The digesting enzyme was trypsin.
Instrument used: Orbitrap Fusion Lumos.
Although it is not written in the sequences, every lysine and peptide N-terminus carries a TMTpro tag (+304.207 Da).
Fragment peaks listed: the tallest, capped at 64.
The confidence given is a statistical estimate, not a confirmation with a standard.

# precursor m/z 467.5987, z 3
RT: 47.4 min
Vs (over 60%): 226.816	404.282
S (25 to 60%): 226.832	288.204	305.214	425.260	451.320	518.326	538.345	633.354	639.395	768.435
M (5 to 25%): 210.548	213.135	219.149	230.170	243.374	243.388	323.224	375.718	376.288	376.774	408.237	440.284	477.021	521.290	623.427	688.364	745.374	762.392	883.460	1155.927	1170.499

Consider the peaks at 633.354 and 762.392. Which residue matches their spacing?
The gap equals 129.038 and corresponds to glutamate (E), which has a residue mass of 129.043.

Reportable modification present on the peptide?
Affirmative: deamidation on N3.

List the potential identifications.
VNN[+0.9840]ETLHLR [0.99]

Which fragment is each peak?
213.14 y3²⁺; 288.20 y2; 305.21 intact tag; 375.72 y6-H2O²⁺; 376.29 a1; 404.28 b1; 408.24 y3-NH3; 425.26 y3; 518.33 b2; 538.35 y4; 633.35 b3; 639.40 y5; 745.37 b4-NH3; 762.39 b4; 768.44 y6; 883.46 y7

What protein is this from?
Uncharacterized protein (Bd3701, Q6MH57), residues 96 to 104.